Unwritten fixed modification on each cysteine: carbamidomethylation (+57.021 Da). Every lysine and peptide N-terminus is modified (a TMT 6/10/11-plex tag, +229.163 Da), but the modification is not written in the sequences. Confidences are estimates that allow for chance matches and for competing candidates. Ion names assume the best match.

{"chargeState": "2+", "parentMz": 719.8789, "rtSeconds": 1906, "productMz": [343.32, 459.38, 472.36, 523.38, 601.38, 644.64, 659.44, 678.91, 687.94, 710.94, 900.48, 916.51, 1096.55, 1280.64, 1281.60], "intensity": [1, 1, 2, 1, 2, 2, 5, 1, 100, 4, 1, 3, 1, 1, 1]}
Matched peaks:
- b1, 343.32
- b2, 472.36
- y2, 523.38
- b3, 601.38
- p-H2O^2, 710.94
- b6, 916.51
Suggested sequence: LEEDAEM(+15.99)K
Reliability: strong, 90%
Mods: oxidation on M7; Chemical formula: C55[13C]8H105N11[15N]2O22S; Calculated mass: 1437.7427 Da; Precursor mass error: +0.4 ppm; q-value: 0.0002; Source protein: Lupus La protein (SSB, P05455); Order taken from the database: D4-E6, M7-K8

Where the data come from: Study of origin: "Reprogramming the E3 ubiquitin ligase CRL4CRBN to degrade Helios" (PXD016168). The biological source of the sample is Homo sapiens. Experimental condition: run type: fraction series; strain: Jurkat; material: cells; health: T-cell acute lymphoblastic leukemia cell line; time: 4 hours; tmt channels: vehicle (DMSO) x3, ALV1 1 µM, ALV2 1 µM; fraction: 9. The enzyme used for digestion was trypsin. The fragmentation method was CID, and the measurements were made on Orbitrap Fusion Lumos. Low-resolution MS/MS; allow 0.5 m/z on fragment masses.